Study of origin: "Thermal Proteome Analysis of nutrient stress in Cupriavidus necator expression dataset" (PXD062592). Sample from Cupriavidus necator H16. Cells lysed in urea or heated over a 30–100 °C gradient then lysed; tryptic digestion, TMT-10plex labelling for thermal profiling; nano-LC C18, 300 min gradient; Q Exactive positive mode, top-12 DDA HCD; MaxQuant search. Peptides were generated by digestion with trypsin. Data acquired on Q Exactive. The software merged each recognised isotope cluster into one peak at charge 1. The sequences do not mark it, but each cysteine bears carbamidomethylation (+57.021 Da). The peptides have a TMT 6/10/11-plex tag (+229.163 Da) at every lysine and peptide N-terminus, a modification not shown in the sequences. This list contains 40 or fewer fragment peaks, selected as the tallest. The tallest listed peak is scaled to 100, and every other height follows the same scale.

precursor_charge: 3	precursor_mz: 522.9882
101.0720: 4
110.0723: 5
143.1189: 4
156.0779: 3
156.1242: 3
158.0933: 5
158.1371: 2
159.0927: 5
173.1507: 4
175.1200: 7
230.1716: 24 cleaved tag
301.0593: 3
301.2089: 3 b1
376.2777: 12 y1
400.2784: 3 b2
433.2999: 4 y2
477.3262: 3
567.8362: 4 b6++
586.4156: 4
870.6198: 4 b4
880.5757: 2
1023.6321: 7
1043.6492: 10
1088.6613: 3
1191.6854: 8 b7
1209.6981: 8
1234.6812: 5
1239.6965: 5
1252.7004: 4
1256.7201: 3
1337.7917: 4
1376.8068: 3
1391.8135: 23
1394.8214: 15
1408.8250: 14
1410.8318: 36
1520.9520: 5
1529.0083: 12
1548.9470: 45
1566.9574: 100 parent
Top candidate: AVLKPEGK with a calcium ion in place of two protons (+37.947 Da) (unlocalised) [uncertain]
Precursor neutral mass: 1565.943 Da